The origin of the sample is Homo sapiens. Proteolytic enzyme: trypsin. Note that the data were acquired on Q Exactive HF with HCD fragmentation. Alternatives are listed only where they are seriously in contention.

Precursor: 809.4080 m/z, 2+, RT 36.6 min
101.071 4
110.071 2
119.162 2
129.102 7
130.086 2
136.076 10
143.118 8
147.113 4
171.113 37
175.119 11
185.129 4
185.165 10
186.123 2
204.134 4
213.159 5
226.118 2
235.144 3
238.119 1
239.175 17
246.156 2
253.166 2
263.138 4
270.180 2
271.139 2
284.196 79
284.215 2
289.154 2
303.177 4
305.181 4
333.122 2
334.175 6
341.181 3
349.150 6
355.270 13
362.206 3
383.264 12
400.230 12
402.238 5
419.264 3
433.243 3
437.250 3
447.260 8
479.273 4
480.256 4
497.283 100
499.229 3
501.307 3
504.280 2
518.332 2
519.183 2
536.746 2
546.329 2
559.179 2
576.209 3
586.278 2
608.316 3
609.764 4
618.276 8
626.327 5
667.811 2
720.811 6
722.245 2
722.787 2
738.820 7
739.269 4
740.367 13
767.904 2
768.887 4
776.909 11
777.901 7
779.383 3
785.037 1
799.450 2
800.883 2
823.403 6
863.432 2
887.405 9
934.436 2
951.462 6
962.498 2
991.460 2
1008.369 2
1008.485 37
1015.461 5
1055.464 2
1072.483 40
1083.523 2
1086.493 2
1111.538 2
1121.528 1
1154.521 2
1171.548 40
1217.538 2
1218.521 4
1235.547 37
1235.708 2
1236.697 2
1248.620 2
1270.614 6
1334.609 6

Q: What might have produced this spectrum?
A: VALVYGQM[Oxidation]NEPPGAR 99%

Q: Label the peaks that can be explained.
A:
ion	m/z
imm. Q	101.07
imm. Y	136.08
a2	143.12
b2	171.11
y1	175.12
int(AL)	185.13
int(LV-CO)	185.17
int(LV)	213.16
int(PGA)	226.12
int(VY-CO)	235.14
y2	246.16
int(VY)	263.14
b3	284.20
y3	303.18
int(GQM[Oxidation])	333.12
int(YGQ)	349.15
a4	355.27
b4	383.26
y4	400.23
int(LVYG)	433.24
int(ALVY)	447.26
y5-NH3	480.26
y5	497.28
y9-H2O^2	499.23
a5	518.33
int(QM[Oxidation]NE)	519.18
y10^2	536.75
b5	546.33
y11-CH4SO^2	586.28
y6-H2O	608.32
y11-NH3^2	609.76
y11^2	618.28
y6	626.33
y12^2	667.81
y7	740.37
y8-CH4SO	823.40
y8	887.41
y9-CH4SO	951.46
y10-CH4SO	1008.49
y9	1015.46
y10-NH3	1055.46
y10	1072.48
b10	1121.53
y11-CH4SO	1171.55
y11-H2O	1217.54
y11-NH3	1218.52
y11	1235.55
y12-CH4SO	1270.61
y12	1334.61